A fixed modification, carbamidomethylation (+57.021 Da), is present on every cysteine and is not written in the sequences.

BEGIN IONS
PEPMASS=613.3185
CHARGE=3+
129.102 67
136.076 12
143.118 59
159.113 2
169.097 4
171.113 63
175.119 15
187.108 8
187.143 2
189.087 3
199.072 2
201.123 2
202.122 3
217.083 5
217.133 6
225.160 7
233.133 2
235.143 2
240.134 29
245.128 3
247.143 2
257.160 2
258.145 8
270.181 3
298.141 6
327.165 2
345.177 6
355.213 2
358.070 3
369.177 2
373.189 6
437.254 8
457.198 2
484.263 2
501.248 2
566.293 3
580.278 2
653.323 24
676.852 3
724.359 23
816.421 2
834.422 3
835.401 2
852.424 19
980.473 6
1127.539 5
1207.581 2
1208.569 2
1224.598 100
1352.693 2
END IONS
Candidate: VAVSEKPFQQASEYVR [firm, 99%]
PTMs: none; Molecular formula: C82H128N22O26; Monoisotopic mass: 1836.9370 Da; Matched intensity: 80%; Bonds covered: 12 of 15; Order not shown by the fragments: V1-A2, S4-E5, Y14-V15
Matched peaks:
- 175.119: y1 +R
- 437.254: y3 +YV
- 566.293: y4 +E
- 653.323: y5 +S
- 327.165: y5 2+
- 724.359: y6 +A
- 852.424: y7 +Q
- 980.473: y8 +Q
- 1127.539: y9 +F
- 1224.598: y10 +P
- 1352.693: y11 +K
- 676.852: y11 2+
- 834.422: y14 2+ +VSE
- 171.113: b2 +VA
- 270.181: b3 +V
- 257.160: y2-NH3
- 835.401: y7-NH3
- 1207.581: y10-NH3
- 143.118: a2
- 159.113: VS-CO internal
- 169.097: VS-H2O internal
- 187.108: VS internal
- 189.087: SE-CO internal
- 199.072: SE-H2O internal
- 217.083: SE internal
- 217.133: PF-CO internal
- 240.134: EK-H2O internal
- 245.128: PF internal
- 258.145: EK internal
- 345.177: SEK internal
- 373.189: PFQ internal
- 501.248: PFQQ internal
- 136.076: imm(Y)

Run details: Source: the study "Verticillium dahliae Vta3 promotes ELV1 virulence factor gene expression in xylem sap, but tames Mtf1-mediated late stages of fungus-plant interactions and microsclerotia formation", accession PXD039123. In terms of species, the sample is from Verticillium dahliae JR2. Sample conditions: strain: JR2; material: mycelium; medium: potato dextrose medium; time: 5 days growth; extract: GFP-Trap pull-down eluate. Proteolysis: trypsin. Instrument = Q Exactive HF. Fragment peaks have been charge-reduced to 1+ wherever their charge could be determined.